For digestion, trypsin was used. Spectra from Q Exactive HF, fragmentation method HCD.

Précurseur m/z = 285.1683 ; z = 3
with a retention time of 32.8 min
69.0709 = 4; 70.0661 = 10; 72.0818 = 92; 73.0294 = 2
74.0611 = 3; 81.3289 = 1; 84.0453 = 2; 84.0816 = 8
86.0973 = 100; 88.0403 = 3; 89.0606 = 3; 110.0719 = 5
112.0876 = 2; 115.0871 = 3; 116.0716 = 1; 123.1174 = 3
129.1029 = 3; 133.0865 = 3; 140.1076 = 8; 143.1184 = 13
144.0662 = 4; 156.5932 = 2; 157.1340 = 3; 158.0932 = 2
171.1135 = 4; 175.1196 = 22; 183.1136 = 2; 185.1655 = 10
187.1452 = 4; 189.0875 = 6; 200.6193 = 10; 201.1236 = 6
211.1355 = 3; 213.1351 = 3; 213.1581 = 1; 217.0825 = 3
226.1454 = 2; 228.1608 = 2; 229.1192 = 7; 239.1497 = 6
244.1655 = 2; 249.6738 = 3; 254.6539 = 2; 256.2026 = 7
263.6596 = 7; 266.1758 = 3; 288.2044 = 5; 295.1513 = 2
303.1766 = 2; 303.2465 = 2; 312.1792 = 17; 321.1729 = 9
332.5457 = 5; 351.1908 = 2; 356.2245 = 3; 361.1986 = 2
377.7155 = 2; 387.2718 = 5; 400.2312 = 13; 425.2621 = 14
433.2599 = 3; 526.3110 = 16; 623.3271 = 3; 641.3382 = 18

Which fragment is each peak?
| m/z | ion |
|---|---|
| 175.1196 | y1 +R |
| 312.1792 | y2 +H |
| 156.5932 | y2++ |
| 425.2621 | y3 +L |
| 213.1351 | y3++ |
| 526.3110 | y4 +T |
| 263.6596 | y4++ |
| 641.3382 | y5 +D |
| 321.1729 | y5++ |
| 377.7155 | y6++ +I |
| 213.1581 | b2 +VI |
| 158.0932 | y1-NH3 |
| 295.1513 | y2-NH3 |
| 254.6539 | y4-H2O++ |
| 623.3271 | y5-H2O |
| 185.1655 | a2 |
| 189.0875 | int DT-CO |
| 201.1236 | int ID-CO |
| 217.0825 | int DT |
| 229.1192 | int ID |
| 72.0818 | V immonium |
| 74.0611 | T immonium |
| 86.0973 | L/I immonium |
| 88.0403 | D immonium |
| 110.0719 | H immonium |
| 112.0876 | R-NH3 immonium |

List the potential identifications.
VIDTLHR, near certain, 99%